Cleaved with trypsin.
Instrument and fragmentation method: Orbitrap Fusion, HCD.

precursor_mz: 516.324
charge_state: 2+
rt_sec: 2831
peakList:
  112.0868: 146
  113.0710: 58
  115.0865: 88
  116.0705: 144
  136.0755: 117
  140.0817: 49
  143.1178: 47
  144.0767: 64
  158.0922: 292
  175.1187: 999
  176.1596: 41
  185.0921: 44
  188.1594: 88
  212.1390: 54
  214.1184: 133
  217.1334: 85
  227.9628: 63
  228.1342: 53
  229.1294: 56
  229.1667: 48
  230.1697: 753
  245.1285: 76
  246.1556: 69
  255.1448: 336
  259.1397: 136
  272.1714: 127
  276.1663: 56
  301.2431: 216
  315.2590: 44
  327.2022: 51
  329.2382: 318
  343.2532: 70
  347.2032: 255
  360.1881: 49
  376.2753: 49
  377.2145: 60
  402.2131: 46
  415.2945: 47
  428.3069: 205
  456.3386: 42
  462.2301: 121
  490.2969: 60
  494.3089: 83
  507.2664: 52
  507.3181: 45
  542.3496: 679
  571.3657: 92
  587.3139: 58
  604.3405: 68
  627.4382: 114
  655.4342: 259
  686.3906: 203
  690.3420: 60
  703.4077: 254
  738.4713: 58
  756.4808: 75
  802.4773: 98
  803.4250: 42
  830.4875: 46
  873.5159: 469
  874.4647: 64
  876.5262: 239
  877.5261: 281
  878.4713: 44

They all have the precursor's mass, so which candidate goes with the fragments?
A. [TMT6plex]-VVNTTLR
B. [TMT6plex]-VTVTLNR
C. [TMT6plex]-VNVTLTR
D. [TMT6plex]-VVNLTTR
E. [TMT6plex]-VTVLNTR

Answer: D

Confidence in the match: firm, 99%
Ion assignments: [(112.09, "R-NH3 immonium"), (158.09, "y1-NH3"), (175.12, "y1"), (214.12, "internal-VN"), (228.13, "internal-NL"), (230.17, "cleaved tag"), (259.14, "y2-NH3"), (276.17, "y2"), (301.24, "a1"), (327.20, "internal-VNL"), (329.24, "b1"), (360.19, "y3-NH3"), (377.21, "y3"), (428.31, "b2"), (490.30, "y4"), (507.32, "precursor-H2O(2+)"), (542.35, "b3"), (587.31, "y5-NH3"), (604.34, "y5"), (627.44, "a4"), (655.43, "b4"), (703.41, "y6"), (738.47, "b5-H2O"), (756.48, "b5")]